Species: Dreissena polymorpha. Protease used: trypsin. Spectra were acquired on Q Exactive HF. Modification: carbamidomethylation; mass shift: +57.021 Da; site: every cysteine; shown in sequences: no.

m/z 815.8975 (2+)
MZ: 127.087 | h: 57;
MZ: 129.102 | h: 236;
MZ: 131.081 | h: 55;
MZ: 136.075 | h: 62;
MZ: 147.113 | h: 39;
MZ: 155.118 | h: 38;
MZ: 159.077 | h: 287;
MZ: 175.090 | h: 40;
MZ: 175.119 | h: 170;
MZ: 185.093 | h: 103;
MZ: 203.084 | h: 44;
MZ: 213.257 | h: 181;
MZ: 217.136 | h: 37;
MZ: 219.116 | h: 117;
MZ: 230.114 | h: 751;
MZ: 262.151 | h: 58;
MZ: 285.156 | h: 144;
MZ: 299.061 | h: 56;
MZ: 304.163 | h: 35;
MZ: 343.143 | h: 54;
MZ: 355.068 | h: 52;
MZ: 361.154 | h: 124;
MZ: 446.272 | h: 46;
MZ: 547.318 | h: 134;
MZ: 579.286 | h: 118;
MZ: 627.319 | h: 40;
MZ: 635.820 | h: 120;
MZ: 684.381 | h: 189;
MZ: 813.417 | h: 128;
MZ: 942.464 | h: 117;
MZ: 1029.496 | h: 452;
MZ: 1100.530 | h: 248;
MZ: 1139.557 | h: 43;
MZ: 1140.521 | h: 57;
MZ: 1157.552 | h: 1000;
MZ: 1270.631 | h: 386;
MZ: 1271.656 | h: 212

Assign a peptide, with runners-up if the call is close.
SAAMLGASEEHTALSR, probability 99%

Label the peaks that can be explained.
- 1157.552: y11
- 230.114: b3
- 1029.496: y9
- 1270.631: y12
- 159.077: b2
- 1100.530: y10
- 684.381: y6
- 175.119: y1
- 547.318: y5
- 813.417: y7
- 361.154: b4
- 635.820: y12²⁺
- 579.286: y11²⁺
- 942.464: y8
- 262.151: y2
- 1140.521: y11-NH3
- 131.081: a2
- 343.143: b4-H2O
- 446.272: y4
- 203.084: int. AM
- 175.090: int. AM-CO

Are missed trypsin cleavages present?
Zero missed sites.

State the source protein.
Sorting nexin-2 (DPMN_100729, A0A9D4LGF3), residues 347 to 362.